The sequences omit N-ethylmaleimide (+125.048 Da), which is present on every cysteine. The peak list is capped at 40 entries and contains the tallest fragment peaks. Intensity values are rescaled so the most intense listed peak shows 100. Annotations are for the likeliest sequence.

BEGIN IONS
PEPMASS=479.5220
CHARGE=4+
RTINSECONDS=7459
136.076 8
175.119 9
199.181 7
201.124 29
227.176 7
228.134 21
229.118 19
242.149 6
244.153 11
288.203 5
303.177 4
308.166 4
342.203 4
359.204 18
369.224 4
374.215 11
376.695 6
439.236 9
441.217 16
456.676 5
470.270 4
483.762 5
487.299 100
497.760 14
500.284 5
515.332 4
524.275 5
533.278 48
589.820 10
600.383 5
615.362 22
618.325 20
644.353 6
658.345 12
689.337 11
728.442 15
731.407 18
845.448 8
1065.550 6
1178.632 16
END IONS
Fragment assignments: {"487.299": "y4", "244.153": "y4^2", "600.383": "y5", "369.224": "y6^2", "308.166": "b5^2", "376.695": "b6^2", "441.217": "b7^2", "497.760": "b8^2", "1065.550": "b9", "533.278": "b9^2", "1178.632": "b10", "589.820": "b10^2", "658.345": "b11^2", "439.236": "b11^3", "470.270": "y4-NH3", "524.275": "b9-H2O^2"}
What it could be:
#1 [Delta:H(2)C(2)]-IGRFDHEIAIHIPSRK, probability 0.80
Observed mass: 1914.059 Da

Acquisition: Taxon: Drosophila melanogaster. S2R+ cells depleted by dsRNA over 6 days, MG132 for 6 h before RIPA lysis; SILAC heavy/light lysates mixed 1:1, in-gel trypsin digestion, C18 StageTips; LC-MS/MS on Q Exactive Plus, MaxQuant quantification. The peptides come from proteins digested with trypsin. Acquired on Q Exactive Plus with HCD.